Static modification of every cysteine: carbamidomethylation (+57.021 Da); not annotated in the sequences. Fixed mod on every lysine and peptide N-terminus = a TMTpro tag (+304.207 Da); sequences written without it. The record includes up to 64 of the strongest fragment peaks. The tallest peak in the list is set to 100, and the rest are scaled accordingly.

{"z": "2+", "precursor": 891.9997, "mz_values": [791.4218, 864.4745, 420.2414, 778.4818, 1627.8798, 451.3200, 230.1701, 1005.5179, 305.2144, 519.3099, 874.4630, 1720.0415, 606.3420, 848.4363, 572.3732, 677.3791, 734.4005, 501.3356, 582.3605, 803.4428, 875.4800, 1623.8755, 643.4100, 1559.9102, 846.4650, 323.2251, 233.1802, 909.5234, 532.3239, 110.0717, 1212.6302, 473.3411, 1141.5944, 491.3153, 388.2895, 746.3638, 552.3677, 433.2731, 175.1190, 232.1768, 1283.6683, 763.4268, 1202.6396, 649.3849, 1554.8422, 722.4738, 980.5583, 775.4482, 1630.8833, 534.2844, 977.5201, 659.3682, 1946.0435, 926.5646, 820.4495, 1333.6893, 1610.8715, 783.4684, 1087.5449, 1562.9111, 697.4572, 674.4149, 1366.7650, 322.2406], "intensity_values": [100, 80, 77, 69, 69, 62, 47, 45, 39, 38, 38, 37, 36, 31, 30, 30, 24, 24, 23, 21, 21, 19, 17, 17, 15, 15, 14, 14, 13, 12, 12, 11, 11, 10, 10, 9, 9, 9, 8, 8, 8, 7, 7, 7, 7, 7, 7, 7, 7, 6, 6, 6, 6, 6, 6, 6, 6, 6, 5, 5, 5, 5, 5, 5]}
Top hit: PVAACAMPVMK 99%
Chemical formula: C66[13C]14H137N15[15N]4O19S3; Theoretical neutral mass: 1781.9851 Da; Error: -0.2 ppm; Backbone bonds with an ion: 8 of 10; Protein's organism: Python bivittatus; Order taken from the database: P1-V2, P8-V9
Fragment ions:
cleaved tag 305.21
y1 451.32
a2 473.34
b2 501.34
b3 572.37
y2 582.36
b4 643.41
a5 775.45
y4 778.48
b5 803.44
y5 909.52
a7 977.52
y6 980.56
b7 1005.52

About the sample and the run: The sample originates from Python bivittatus. Sample conditions: material: heart ventricle tissue; mixed: pooled feeding timepoints (TMT multiplex). Peptides were generated by digestion with trypsin. MS/MS acquired on Q Exactive HF-X. Note that fragments of known charge are reported as if singly charged.